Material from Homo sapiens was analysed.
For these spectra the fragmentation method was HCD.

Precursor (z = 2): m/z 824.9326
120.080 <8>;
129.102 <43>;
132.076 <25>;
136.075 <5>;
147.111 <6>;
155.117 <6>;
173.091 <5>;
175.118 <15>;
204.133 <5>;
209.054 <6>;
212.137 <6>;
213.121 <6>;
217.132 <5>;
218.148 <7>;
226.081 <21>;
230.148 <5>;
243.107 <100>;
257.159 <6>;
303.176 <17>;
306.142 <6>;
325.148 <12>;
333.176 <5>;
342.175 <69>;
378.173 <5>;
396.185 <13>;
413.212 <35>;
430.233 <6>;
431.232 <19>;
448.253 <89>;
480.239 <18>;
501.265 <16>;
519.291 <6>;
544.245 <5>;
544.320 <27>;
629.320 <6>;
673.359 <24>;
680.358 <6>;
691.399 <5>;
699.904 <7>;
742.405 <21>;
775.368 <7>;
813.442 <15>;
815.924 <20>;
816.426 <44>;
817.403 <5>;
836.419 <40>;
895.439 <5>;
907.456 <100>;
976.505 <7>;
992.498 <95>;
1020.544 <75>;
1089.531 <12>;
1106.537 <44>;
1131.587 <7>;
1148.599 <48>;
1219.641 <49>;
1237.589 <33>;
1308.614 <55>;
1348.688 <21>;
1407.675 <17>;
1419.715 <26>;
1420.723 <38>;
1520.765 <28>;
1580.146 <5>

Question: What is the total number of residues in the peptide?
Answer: 15 amino acid residues.

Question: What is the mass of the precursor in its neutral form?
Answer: 1647.851 Da, from (m/z − 1.00728) × 2.

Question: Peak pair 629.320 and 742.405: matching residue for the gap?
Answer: The gap amounts to 113.085; the matching residue is leucine or isoleucine (L/I) at residue mass 113.084.

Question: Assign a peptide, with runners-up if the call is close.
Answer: KTAEAQLAYELQGAR, high

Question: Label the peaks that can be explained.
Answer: 175.12 is y1 | 303.18 is y3 | 431.23 is y4 | 544.32 is y5 | 673.36 is y6 | 836.42 is y7 | 907.46 is y8 | 1020.54 is y9 | 1148.60 is y10 | 1219.64 is y11 | 1348.69 is y12 | 1419.72 is y13 | 1520.77 is y14 | 230.15 is b2 | 430.23 is b4 | 501.27 is b5 | 629.32 is b6 | 742.41 is b7 | 813.44 is b8 | 976.51 is b9 | 1131.59 is y10-NH3 | 212.14 is b2-H2O | 213.12 is b2-NH3 | 480.24 is b9-NH3++ | 815.92 is parent-H2O++ | 816.43 is parent-NH3++ | 173.09 is internal TA | 136.08 is immonium Y | 1420.72 is y13 iso1

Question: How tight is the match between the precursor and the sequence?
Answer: Calculation gives m/z 824.9363, hence an error of -4.5 ppm.

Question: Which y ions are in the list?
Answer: y1, y3, y4, y5, y6, y7, y8, y9, y10, y11, y12, y13 and y14.

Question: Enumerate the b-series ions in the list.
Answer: b2, b4, b5, b6, b7, b8 and b9.